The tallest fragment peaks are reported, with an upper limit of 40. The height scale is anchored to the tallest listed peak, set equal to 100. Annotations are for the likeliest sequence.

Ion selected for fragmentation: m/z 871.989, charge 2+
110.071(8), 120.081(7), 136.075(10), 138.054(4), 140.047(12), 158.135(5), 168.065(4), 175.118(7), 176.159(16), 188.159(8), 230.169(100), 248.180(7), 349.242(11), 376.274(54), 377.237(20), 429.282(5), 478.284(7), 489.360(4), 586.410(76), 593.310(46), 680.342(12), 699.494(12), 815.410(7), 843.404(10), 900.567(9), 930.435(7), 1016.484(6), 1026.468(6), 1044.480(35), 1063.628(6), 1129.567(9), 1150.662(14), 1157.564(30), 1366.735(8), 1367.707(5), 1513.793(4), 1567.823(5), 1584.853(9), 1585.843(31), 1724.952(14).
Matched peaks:
| m/z | ion |
|---|---|
| 376.274 | y1 |
| 489.360 | y2 |
| 586.410 | y3 |
| 699.494 | y4 |
| 900.567 | y6 |
| 1063.628 | y7 |
| 1150.662 | y8 |
| 1366.735 | y10 |
| 377.237 | b1 |
| 478.284 | b2 |
| 593.310 | b3 |
| 680.342 | b4 |
| 843.404 | b5 |
| 930.435 | b6 |
| 1044.480 | b7 |
| 1157.564 | b8 |
| 1367.707 | b10 |
| 1026.468 | b7-H2O |
| 349.242 | a1 |
| 815.410 | a5 |
| 1016.484 | a7 |
| 1129.567 | a8 |
| 120.081 | Imm-F |
| 136.075 | Imm-Y |
| 230.169 | intact tag |
Top candidate: [TMT6plex]-FTDSYSNLPLK[TMT6plex]
Confidence: 99%
Calculated mass: 1741.9656 Da; Matched intensity: 79%; Bonds covered: 10 of 10; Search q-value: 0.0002; Protein: Hexosyltransferase (NEMVEDRAFT_v1g34633, A7RID3); Precursor neutral mass: 1741.963 Da

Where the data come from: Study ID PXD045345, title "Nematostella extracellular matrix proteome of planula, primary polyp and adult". Organism: Nematostella vectensis. Conditions of this sample: material: decellularized mesoglea (extracellular matrix). Enzyme used for proteolysis: trypsin. Data were collected on Q Exactive.